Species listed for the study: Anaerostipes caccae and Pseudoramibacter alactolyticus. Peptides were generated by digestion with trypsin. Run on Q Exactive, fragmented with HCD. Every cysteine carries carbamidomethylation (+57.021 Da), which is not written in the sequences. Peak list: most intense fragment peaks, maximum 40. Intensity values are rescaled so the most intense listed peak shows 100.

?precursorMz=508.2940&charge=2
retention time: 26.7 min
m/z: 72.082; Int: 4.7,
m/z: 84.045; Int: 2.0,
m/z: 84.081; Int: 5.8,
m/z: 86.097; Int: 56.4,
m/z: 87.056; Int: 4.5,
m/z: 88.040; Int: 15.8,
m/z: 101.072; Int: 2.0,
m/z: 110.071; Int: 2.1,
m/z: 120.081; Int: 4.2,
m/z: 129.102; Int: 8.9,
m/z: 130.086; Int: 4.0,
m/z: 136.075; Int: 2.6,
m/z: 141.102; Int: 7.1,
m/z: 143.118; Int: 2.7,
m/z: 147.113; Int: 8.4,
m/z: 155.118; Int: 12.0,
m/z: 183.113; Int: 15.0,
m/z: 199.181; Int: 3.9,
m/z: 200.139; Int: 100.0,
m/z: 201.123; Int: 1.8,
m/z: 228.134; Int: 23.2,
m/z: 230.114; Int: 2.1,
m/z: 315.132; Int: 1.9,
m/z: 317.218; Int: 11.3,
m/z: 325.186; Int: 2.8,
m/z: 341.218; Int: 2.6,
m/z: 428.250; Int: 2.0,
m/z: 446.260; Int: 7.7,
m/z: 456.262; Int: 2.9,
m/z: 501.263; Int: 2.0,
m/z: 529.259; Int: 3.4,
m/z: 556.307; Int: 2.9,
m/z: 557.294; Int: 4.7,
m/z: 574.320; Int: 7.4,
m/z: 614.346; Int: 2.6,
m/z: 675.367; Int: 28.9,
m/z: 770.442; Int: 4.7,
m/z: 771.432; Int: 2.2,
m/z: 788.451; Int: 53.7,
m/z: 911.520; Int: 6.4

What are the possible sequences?
NILTQEGLK (confidence 99%)

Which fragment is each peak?
84.045 imm E-H2O, 84.081 imm K-NH3, 86.097 imm L/I, 87.056 a1, 101.072 imm Q, 129.102 y1-H2O, 130.086 y1-NH3, 147.113 y1, 200.139 a2, 228.134 b2, 230.114 int. TQ, 315.132 int. QEG, 317.218 y3, 341.218 b3, 428.250 y4-H2O, 446.260 y4, 556.307 y5-H2O, 557.294 y5-NH3, 574.320 y5, 675.367 y6, 770.442 y7-H2O, 771.432 y7-NH3, 788.451 y7

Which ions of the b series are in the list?
b2 and b3.